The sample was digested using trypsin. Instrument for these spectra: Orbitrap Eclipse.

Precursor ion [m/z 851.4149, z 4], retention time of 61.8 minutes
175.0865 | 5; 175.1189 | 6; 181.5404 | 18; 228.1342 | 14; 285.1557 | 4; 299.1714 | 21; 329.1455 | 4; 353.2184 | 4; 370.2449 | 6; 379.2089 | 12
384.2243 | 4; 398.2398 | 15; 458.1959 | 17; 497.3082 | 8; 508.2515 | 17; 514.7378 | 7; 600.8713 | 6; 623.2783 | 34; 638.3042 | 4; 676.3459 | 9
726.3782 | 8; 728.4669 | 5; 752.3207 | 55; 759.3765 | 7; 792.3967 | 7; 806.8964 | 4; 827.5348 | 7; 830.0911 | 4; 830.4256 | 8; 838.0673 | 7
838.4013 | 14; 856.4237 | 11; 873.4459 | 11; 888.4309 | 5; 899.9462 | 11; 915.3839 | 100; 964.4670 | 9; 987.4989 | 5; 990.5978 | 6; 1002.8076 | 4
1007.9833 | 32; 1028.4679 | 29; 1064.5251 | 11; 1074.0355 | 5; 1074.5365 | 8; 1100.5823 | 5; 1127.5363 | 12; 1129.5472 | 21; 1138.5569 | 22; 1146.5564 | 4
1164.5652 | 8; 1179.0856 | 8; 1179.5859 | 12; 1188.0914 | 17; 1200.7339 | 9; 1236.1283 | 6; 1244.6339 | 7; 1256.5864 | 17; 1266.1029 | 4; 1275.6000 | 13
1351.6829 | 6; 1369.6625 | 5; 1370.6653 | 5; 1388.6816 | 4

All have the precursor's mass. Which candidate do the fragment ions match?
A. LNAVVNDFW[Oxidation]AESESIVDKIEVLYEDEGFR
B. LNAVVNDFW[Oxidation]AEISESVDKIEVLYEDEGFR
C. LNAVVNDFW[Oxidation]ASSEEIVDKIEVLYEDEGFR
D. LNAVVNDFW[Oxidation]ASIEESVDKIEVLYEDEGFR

Final answer: B, LNAVVNDFW[Oxidation]AEISESVDKIEVLYEDEGFR. Tally of matched b and y ions: 28 for A, 32 for B, 26 for C and 28 for D.

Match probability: 0.90
What each peak is:
y7 915.3839
y6 752.3207
y5 623.2783
y17(2+) 1007.9833
y8 1028.4679
b20(2+) 1138.5569
b3 299.1714
y4 508.2515
b21(2+) 1188.0914
y7(2+) 458.1959
y10 1256.5864
b4 398.2398
b2 228.1342
b11 1275.6000
b21-17(2+) 1179.5859
y3 379.2089
y9 1127.5363
b8 873.4459
y15(2+) 899.9462
y18(2+) 1064.5251
y14(2+) 856.4237
y16(2+) 964.4670
b7 726.3782
b5 497.3082
b19(2+) isotope 1074.5365
y20(2+) 1164.5652
b21-18(2+) 1179.0856
y8(2+) 514.7378
b22(2+) 1244.6339
a4 370.2449
b22-17(2+) 1236.1283
y1 175.1189
b12-18 1370.6653
b19(2+) 1074.0355
y11 1369.6625
y13(2+) 806.8964
b12 1388.6816
internal VND 329.1455
internal NAVV 384.2243
b10 1146.5564
internal NAV 285.1557